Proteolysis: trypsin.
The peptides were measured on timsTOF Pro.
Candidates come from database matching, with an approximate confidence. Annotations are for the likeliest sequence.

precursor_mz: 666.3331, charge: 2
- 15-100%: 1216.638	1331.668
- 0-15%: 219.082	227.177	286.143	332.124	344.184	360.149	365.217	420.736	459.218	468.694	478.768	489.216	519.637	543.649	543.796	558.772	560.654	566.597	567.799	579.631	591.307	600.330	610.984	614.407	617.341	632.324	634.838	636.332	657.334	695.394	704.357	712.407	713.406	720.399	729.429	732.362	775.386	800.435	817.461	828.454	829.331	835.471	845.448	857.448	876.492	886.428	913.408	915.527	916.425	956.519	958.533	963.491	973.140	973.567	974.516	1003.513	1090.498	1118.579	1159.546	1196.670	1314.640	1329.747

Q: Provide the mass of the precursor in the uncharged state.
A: Mass (neutral) 1330.652 Da, computed as (m/z − 1.00728) × 2.

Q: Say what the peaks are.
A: y5 = 614.407; y6 +D = 729.429; y6^2+ = 365.217; y7 +F = 876.492; y8 +P = 973.567; y10 +NE = 1216.638; y6-NH3 = 712.407; y8-NH3 = 956.519; y8-NH3^2+ = 478.768; p-H2O^2+ = 657.334; p = 1331.668; int(PFDV) = 459.218

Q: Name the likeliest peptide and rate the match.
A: DNEPFDVALRR [high]

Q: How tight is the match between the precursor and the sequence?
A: By calculation the m/z is 666.3388, which means an error of -8.5 ppm.

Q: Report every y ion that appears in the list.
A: y5, y6, y7, y8 and y10.